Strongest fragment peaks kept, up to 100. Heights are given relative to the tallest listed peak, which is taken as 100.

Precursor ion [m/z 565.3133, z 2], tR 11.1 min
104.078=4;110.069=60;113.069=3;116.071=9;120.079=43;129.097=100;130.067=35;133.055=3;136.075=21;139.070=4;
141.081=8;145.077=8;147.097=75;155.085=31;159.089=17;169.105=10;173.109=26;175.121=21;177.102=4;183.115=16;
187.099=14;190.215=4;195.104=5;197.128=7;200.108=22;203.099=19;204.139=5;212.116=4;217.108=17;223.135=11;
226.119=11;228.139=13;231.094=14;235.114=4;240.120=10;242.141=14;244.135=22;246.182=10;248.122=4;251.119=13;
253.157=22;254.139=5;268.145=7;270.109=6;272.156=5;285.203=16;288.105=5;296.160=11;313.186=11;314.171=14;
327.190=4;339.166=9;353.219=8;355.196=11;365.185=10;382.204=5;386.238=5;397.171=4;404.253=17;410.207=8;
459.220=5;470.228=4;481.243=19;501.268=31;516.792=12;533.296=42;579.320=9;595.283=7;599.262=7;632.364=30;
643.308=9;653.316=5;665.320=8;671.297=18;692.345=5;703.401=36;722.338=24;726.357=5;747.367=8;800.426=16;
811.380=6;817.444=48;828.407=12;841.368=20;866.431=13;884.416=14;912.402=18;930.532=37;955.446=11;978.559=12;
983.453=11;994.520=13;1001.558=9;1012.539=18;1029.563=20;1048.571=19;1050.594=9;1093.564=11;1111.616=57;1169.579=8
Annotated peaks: {"246.182": "y2 +VK", "404.253": "y4 +GT", "533.296": "y5 +E", "632.364": "y6 +V", "703.401": "y7 +A", "817.444": "y8 +N", "930.532": "y9 +L", "1001.558": "y10 +A", "313.186": "b3 +QAL", "386.238": "y4-H2O", "800.426": "y8-NH3", "296.160": "b3-NH3", "410.207": "b4-NH3", "481.243": "b5-NH3", "866.431": "b9-H2O"}
Best match: QALNAVEGTVK
Probability correct: 99%
Elemental formula: C48H84N14O17
Mass error: -1.6 ppm
Bond coverage: 8 of 10
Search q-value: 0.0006
Observed mass: 1128.612 Da

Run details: Digestion: trypsin.